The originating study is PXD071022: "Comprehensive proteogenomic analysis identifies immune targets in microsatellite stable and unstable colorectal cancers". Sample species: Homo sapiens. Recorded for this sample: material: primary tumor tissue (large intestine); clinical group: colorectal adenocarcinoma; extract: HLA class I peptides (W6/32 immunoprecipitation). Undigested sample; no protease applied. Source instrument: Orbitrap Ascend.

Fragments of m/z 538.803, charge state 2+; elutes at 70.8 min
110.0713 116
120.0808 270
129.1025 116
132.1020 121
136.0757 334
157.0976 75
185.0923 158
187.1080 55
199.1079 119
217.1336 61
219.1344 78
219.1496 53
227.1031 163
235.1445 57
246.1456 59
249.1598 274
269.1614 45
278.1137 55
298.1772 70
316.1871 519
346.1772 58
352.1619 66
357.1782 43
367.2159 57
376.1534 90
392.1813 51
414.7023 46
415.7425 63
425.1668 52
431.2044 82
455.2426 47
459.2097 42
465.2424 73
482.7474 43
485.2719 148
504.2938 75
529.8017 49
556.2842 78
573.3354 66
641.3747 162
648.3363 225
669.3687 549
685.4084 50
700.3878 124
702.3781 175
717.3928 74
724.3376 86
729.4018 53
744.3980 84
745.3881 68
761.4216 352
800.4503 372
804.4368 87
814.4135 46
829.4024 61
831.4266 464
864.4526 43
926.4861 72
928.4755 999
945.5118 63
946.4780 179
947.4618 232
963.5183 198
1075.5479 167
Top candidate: IYKQDLPSL (99%)
Chemical formula: C50H81N11O15 | Calculated mass: 1075.5914 Da | Intensity explained: 46% | Cleavages seen: 6 of 8 | Taxon: Homo sapiens | Stretches of unproven order: K3-D5
Fragment ions:
110.0713 116 ?
120.0808 270 ?
129.1025 116 ?
132.1020 121 y1
136.0757 334 imm. Y
157.0976 75 internal PS-CO
185.0923 158 internal PS
187.1080 55 ?
199.1079 119 ?
217.1336 61 ?
219.1344 78 y2
219.1496 53 ?
227.1031 163 ?
235.1445 57 ?
246.1456 59 ?
249.1598 274 a2
269.1614 45 ?
278.1137 55 ?
298.1772 70 y3-H2O
316.1871 519 y3
346.1772 58 ?
352.1619 66 ?
357.1782 43 internal QDL
367.2159 57 ?
376.1534 90 ?
392.1813 51 ?
414.7023 46 ?
415.7425 63 ?
425.1668 52 ?
431.2044 82 ?
455.2426 47 ?
459.2097 42 ?
465.2424 73 ?
482.7474 43 ?
485.2719 148 internal KQDL
504.2938 75 ?
529.8017 49 precursor-H2O^2
556.2842 78 ?
573.3354 66 ?
641.3747 162 ?
648.3363 225 b5
669.3687 549 ?
685.4084 50 ?
700.3878 124 ?
702.3781 175 ?
717.3928 74 ?
724.3376 86 ?
729.4018 53 ?
744.3980 84 b6-NH3
745.3881 68 ?
761.4216 352 b6
800.4503 372 y7
804.4368 87 ?
814.4135 46 ?
829.4024 61 ?
831.4266 464 ?
864.4526 43 ?
926.4861 72 ?
928.4755 999 b8-NH3
945.5118 63 b8
946.4780 179 ?
947.4618 232 ?
963.5183 198 y8
1075.5479 167 ?